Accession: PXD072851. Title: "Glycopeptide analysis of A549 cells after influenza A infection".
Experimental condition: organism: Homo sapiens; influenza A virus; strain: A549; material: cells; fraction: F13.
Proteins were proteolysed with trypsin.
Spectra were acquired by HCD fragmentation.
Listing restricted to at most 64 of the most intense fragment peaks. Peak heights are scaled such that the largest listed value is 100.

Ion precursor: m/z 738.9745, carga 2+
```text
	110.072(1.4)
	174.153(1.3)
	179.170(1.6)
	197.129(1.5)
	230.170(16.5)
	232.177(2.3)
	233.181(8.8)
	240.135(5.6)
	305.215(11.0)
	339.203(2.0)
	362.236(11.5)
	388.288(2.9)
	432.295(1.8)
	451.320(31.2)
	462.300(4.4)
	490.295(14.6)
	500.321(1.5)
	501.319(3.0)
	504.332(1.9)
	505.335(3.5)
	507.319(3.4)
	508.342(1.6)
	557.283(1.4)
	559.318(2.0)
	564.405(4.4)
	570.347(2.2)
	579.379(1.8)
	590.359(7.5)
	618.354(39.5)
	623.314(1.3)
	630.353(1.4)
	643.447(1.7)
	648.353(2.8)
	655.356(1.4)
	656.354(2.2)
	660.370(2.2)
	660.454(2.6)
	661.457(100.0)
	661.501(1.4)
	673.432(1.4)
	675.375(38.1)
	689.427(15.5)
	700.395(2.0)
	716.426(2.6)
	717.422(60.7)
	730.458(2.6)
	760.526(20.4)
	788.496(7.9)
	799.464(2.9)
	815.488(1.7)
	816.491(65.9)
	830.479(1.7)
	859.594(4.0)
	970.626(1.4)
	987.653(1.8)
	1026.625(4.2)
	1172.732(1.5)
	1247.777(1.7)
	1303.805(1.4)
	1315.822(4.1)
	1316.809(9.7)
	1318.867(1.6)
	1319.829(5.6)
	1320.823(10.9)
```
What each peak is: y1 = 451.32, y2 = 564.41, y3 = 661.46, y4 = 760.53, y5 = 859.59, y6 = 987.65, b1 = 362.24, b2 = 490.30, b3 = 618.35, b4 = 717.42, b5 = 816.49, b7 = 1026.63, y3-H2O = 643.45, y6-NH3 = 970.63, b4-NH3 = 700.40, b5-NH3 = 799.46, a2 = 462.30, a3 = 590.36, a4 = 689.43, a5 = 788.50, prec-NH3++ = 730.46, VP internal = 197.13, cleaved tag = 305.22
Possible peptides: {"(tmtpro)-GQQVVPLK(tmtpro)": "very high"}
Calculated monoisotopic mass: 1475.9321 Da; Explained intensity: 72%; Bonds covered: 7 of 7; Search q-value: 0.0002; Measured neutral mass: 1475.934 Da